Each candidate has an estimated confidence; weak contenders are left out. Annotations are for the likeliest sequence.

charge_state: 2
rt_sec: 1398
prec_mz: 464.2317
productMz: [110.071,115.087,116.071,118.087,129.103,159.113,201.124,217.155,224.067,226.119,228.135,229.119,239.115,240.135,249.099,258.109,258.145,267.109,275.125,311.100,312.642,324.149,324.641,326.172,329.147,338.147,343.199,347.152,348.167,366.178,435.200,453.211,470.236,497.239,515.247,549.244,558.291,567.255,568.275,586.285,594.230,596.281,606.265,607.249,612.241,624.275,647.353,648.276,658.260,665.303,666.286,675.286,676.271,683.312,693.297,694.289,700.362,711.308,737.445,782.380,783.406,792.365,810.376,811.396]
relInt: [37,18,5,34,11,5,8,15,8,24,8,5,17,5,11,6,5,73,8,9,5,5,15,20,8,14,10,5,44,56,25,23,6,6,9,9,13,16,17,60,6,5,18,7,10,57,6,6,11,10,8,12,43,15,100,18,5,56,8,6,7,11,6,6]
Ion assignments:
| m/z | ion |
|---|---|
| 118.09 | y1 +V |
| 217.16 | y2 +V |
| 267.11 | b2 +HE |
| 366.18 | b3 +V |
| 453.21 | b4 +S |
| 567.26 | b5 +N |
| 624.28 | b6 +G |
| 312.64 | b6^2+ |
| 711.31 | b7 +S |
| 810.38 | b8 +V |
| 343.20 | y4-H2O |
| 249.10 | b2-H2O |
| 348.17 | b3-H2O |
| 435.20 | b4-H2O |
| 549.24 | b5-H2O |
| 275.13 | b5-H2O^2+ |
| 606.27 | b6-H2O |
| 607.25 | b6-NH3 |
| 693.30 | b7-H2O |
| 347.15 | b7-H2O^2+ |
| 792.37 | b8-H2O |
| 239.12 | a2 |
| 596.28 | a6 |
| 683.31 | a7 |
| 782.38 | a8 |
| 201.12 | internal-EV-CO |
| 229.12 | internal-EV |
| 110.07 | imm. H |
Ranked matches:
  HEVSNGSVV - almost certain, 99%
Formula: C38H62N12O15
Bond coverage: 7 of 8
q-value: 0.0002
Source protein: Zinc finger MYM-type protein 3 (ZMYM3, Q14202)
Protein's organism: Homo sapiens

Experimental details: Species sampled: Homo sapiens. Sample preparation did not include digestion with a protease. Tandem mass spectra were obtained on Orbitrap Fusion.